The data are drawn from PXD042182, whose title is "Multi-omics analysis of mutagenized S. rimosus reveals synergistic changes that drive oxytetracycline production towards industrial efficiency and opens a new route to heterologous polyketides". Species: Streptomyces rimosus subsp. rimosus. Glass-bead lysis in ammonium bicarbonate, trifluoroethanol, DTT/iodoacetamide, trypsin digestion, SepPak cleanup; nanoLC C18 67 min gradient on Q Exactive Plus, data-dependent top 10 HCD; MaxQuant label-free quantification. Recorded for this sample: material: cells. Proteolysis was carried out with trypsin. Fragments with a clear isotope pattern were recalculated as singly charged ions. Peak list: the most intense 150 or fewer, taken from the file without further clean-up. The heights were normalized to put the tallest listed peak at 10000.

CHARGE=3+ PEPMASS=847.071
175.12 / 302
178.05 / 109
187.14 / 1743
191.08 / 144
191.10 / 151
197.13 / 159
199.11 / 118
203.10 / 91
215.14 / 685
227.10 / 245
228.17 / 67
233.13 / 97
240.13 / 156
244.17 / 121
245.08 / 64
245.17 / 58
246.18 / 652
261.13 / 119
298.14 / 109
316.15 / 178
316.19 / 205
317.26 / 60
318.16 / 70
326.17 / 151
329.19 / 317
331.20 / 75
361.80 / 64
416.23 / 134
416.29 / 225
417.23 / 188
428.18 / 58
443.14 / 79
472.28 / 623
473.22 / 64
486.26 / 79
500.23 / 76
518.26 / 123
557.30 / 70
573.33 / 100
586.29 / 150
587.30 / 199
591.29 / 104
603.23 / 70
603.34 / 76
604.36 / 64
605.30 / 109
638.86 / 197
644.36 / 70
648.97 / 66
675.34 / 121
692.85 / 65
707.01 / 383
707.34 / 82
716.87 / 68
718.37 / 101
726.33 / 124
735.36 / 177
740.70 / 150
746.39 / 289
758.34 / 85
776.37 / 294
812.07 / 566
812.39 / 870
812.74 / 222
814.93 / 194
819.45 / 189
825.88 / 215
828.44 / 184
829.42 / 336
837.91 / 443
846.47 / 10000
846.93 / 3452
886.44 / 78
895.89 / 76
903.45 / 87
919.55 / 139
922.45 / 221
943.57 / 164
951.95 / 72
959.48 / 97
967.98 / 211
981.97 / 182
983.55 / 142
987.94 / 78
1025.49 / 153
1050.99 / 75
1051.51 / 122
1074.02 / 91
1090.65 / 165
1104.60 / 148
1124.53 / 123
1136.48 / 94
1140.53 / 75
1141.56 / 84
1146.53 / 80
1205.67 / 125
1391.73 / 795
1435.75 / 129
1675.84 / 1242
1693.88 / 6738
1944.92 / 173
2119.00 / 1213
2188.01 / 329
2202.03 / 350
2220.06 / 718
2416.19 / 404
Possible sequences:
  VDGSVHAVGSAAALNREWEHDYR - 0.60
  none of these - 0.40
Peak labels:
m/z 175.12: y1
m/z 227.10: y3 2+
m/z 1944.92: y17
m/z 298.14: b6 2+
m/z 1051.51: b12
m/z 675.34: b15 2+
m/z 2202.03: b21